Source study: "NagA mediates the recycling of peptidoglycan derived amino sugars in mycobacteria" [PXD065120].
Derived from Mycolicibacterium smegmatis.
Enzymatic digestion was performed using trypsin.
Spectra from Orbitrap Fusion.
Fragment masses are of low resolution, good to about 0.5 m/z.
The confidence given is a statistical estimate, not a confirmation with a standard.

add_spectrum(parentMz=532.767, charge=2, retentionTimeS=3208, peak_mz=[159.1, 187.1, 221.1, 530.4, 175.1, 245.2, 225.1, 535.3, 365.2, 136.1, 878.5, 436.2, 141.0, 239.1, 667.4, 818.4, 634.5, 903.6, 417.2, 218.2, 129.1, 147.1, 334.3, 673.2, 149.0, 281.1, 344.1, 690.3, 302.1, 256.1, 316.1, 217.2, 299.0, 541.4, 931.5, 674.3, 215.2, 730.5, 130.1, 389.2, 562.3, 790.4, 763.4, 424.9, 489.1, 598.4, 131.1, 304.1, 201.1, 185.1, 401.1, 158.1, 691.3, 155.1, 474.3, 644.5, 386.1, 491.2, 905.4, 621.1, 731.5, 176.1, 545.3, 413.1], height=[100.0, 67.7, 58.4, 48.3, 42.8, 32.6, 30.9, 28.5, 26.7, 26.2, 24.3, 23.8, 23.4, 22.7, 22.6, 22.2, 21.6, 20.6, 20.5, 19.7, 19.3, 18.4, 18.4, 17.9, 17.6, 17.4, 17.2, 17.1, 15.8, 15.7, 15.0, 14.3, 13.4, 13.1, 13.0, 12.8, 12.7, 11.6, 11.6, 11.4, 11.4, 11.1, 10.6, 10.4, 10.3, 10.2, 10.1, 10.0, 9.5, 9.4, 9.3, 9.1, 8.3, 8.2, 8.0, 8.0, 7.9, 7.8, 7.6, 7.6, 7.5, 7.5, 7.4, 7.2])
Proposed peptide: DADEVVAFAK (almost certain)
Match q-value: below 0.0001 | From protein: Biotin-dependent acyl-coenzyme A carboxylase alpha3 subunit (accA3, I7G6G9) | Protein positions: 147-156
Fragment ions: 129.1 -> y1-18; 147.1 -> y1; 159.1 -> a2; 187.1 -> b2; 201.1 -> y2-17; 218.2 -> y2; 302.1 -> b3; 365.2 -> y3; 413.1 -> b4-18; 436.2 -> y4; 530.4 -> b5; 535.3 -> y5; 634.5 -> y6; 763.4 -> y7; 878.5 -> y8; 931.5 -> y9-18